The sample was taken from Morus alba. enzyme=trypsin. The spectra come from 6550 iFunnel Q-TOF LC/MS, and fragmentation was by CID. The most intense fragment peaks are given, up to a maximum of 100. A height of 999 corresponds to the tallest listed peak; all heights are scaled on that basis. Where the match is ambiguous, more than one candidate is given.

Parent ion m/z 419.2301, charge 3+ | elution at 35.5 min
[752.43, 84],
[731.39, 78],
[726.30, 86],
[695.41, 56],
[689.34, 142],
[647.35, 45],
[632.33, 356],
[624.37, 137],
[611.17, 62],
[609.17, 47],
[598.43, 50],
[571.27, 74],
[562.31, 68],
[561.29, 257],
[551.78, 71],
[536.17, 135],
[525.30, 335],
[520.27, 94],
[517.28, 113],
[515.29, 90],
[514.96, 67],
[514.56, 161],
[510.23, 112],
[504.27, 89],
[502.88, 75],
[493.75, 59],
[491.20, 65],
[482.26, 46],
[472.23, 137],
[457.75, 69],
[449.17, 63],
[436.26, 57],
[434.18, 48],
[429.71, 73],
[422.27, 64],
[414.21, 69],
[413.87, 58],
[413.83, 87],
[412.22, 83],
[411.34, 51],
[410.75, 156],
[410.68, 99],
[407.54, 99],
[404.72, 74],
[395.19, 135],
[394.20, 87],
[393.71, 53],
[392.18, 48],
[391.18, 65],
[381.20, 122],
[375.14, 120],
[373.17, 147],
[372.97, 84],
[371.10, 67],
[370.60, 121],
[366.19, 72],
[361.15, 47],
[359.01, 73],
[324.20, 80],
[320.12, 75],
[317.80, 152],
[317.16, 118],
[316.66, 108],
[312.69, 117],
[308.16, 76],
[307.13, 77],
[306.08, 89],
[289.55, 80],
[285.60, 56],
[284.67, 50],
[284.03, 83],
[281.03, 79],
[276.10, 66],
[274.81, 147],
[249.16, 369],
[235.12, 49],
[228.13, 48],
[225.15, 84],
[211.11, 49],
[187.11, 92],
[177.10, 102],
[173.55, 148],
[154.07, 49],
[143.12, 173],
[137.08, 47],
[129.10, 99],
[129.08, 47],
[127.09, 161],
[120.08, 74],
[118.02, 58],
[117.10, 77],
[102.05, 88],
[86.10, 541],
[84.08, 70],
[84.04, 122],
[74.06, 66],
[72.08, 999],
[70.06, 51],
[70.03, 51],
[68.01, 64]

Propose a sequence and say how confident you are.
AKDPIVAGIEDK
ID confidence: 0.90
Other possibilities: none found

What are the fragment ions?
72.08 -> immonium V, 86.10 -> immonium L/I, 632.33 -> y(6)+, 525.30 -> b(5)+, 561.29 -> y(5)+, 373.17 -> y(3)-H2O+, 624.37 -> b(6)+, 395.19 -> b(4)-NH3+, 84.04 -> immonium E-H2O, 312.69 -> b(6)++, 316.66 -> y(6)++, 129.10 -> y(1)-H2O+, 520.27 -> y(10)-NH3++, 504.27 -> y(4)+, 752.43 -> b(8)+, 412.22 -> b(4)+, 731.39 -> y(7)+, 308.16 -> y(6)-NH3++, 366.19 -> y(7)++, 391.18 -> y(3)+, 695.41 -> b(7)+, 70.06 -> immonium P, 228.13 -> internal VAG

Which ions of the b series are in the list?
b4, b5, b6, b7 and b8.

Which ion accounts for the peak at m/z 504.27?
For m/z 504.27, the assignment is y(4)+: the last 4 residues (IEDK), charge 1+.

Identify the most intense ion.
At m/z 72.08: immonium V, corresponding to the immonium ion of valine.

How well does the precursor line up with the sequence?
The error is -10.7 ppm relative to the theoretical m/z of 419.2346.